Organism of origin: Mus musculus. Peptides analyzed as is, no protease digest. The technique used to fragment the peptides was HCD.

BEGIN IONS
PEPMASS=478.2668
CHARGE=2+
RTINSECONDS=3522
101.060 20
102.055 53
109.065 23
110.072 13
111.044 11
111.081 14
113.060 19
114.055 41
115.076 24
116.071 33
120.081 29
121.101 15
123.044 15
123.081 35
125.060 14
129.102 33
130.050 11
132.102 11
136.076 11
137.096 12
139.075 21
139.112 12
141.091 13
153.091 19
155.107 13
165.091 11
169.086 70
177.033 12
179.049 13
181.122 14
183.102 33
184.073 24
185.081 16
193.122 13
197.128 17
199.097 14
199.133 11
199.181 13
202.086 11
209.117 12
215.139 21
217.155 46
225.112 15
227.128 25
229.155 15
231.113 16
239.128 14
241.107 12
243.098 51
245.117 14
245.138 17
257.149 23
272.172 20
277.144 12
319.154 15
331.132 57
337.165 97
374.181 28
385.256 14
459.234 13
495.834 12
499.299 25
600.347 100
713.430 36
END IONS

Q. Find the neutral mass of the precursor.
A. 954.519 Da, where the mass equals 2 times (m/z − 1.00728).

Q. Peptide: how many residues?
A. 8 residues long.

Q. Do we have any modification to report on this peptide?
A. Yes. Present: acetylation on the N-terminus.

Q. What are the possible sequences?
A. (+42.01)-AEITNIRP
P(correct): 0.99

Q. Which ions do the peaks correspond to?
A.
E immonium 102.055
b(1)+ 114.055
y(1)+ 116.071
b(2)+ 243.098
y(2)+ 272.172
y(3)+ 385.256
y(4)+ 499.299
y(5)+ 600.347
y(6)+ 713.430

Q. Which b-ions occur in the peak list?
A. b1 and b2.